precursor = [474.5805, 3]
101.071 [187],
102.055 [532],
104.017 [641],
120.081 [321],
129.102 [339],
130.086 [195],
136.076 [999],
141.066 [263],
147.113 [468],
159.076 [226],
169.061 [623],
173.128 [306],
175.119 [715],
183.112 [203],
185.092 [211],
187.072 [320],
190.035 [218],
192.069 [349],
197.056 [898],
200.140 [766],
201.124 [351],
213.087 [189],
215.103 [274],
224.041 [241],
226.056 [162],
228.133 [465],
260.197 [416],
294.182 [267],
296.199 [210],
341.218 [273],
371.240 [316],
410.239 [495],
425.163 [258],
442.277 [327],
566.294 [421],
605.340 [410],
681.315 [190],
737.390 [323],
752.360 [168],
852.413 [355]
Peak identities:
y1	147.113
y2	294.182
y5	566.294
y6	681.315
y7	752.360
b2	228.133
b3	341.218
y1-H2O	129.102
y1-NH3	130.086
b4-H2O	410.239
a2	200.140
Q immonium	101.071
E immonium	102.055
F immonium	120.081
Best match: NLLSIEADGSQFK
Assignment confidence: 99%
Close rivals: none
Modifications: none; Chemical formula: C62H100N16O22; Calculated monoisotopic mass: 1420.7198 Da; Error: -0.1 ppm; Share of listed intensity explained: 34%; Backbone bonds with an ion: 7 of 12; Protein match: Uncharacterized acyl--CoA ligase YtcI (ytcI, C0SPB0); Organism: Bacillus subtilis; Order not fixed by the main ion series: N1-L2, S4-E6, G9-Q11

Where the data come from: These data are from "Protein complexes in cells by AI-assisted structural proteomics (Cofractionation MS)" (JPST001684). Derived from Bacillus subtilis subsp. subtilis str. 168. Sample details: strain: 168. Proteins were proteolysed with trypsin. The mass spectrometer used for acquisition was Q Exactive.